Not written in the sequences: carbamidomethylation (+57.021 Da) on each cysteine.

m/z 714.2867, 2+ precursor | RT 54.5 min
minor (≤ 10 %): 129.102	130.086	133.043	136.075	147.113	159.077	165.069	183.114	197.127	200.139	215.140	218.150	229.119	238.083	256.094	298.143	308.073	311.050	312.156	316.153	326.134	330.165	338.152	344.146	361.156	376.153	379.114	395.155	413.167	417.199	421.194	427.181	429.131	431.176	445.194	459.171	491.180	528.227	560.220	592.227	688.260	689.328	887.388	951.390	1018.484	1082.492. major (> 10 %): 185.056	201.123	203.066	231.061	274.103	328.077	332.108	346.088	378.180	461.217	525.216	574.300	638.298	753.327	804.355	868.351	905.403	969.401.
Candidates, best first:
  DDDITDDIM(+15.99)CAK | secure, 99%
Error: -0.3 ppm | Source protein: Alpha-lactalbumin (LALBA, P00709) | Protein's organism: Homo sapiens | Precursor neutral mass: 1426.559 Da | Order not shown by the fragments: none
Labelled peaks: y1 147.113; y2 218.150; y3 378.180; y4 525.216; y5 638.298; y6 753.327; y7 868.351; y8 969.401; y9 1082.492; b2 231.061; b3 346.088; b4 459.171; b5 560.220; y1-H2O 129.102; y1-NH3 130.086; y2-H2O 200.139; y2-NH3 201.123; y3-NH3 361.156; y4-CH4SO 461.217; y5-CH4SO 574.300; y6-CH4SO 689.328; y7-CH4SO 804.355; y8-CH4SO 905.403; y8-H2O 951.390; y9-CH4SO 1018.484; b3-H2O 328.077; a2 203.066; a4 431.176; IT-H2O internal 197.127; IT internal 215.140; DI internal 229.119; M(+15.99)C internal 308.073; DIT-H2O internal 312.156; DIT internal 330.165; TDD internal 332.108; DDI internal 344.146; DIM(+15.99) internal 376.153; DDIT internal 445.194; DDIM(+15.99) internal 491.180; immonium C(cam) 133.043

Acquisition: Sample from Homo sapiens. Peptides were fragmented with HCD.